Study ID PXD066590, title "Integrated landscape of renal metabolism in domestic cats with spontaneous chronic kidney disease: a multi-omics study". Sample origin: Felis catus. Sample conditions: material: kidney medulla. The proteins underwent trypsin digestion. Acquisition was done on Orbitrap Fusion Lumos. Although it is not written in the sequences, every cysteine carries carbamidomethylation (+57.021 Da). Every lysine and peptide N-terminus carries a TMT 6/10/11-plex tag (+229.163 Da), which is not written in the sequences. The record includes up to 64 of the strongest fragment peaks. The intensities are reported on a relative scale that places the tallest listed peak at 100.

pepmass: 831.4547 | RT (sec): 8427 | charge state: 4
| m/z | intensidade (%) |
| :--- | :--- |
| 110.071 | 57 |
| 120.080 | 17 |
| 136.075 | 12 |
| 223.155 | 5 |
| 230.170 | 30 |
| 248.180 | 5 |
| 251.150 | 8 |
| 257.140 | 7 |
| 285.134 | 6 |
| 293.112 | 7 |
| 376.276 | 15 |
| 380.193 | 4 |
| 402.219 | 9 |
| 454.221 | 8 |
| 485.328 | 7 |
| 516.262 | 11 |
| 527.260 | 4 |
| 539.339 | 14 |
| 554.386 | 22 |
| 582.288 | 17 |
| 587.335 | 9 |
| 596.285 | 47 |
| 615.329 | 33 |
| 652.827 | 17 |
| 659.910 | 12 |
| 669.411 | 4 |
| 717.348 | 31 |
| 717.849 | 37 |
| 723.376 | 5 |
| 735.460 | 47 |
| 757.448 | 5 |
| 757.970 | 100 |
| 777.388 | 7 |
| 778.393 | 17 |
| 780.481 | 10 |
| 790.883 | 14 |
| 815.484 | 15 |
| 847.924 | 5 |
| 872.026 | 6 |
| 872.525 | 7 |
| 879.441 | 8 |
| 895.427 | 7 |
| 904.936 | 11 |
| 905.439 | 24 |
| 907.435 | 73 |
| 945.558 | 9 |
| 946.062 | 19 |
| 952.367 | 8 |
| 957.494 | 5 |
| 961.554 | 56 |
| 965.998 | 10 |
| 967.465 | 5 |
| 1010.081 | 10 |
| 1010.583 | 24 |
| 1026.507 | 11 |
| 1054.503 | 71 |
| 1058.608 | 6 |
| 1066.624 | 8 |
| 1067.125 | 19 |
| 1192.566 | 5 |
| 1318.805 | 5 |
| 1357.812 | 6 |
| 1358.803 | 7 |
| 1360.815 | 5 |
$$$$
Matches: {"GDNVYEFHLEFLDPVKPEPVYK": "confident"}
Chemical formula: C149[13C]12H239N30[15N]3O42; Error: +0.1 ppm; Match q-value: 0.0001; Source protein: Very-long-chain (3R)-3-hydroxyacyl-CoA dehydratase (HACD3, A0ABI7Y8X5); Taxon: Felis catus; Order not fixed by the main ion series: G1-D2, P14-V15, P17-E18, P19-V20
Assigned peaks: imm(H) at 110.071, imm(F) at 120.080, imm(Y) at 136.075, int. HL-CO at 223.155, cleaved tag at 230.170, int. HL at 251.150, int. FH-CO at 257.140, int. FH at 285.134, int. YE at 293.112, y_1 at 376.276, int. HLE at 380.193, b_2 at 402.219, b_3 at 516.262, int. EFHL at 527.260, y_2 at 539.339, int. PVK at 554.386, a_4 at 587.335, b_8++ at 596.285, b_4 at 615.329, b_9++ at 652.827, y_7++ at 659.910, int. DPVK at 669.411, b_10++ at 717.348, b_10++ iso1 at 717.849, y_4 at 735.460, y_9++ at 757.970, b_5 at 778.393, int. PVKPE at 780.481, b_11++ at 790.883, y_10++ at 815.484, y_11++ at 872.026, y_11++ iso1 at 872.525, a_6 at 879.441, b_13++ at 904.936, b_13++ iso1 at 905.439, b_6 at 907.435, y_12++ at 945.558, y_12++ iso1 at 946.062, y_6 at 961.554, y_13++ at 1010.081, a_7 at 1026.507, b_7 at 1054.503, y_14++ at 1066.624, y_14++ iso1 at 1067.125, y_7 at 1318.805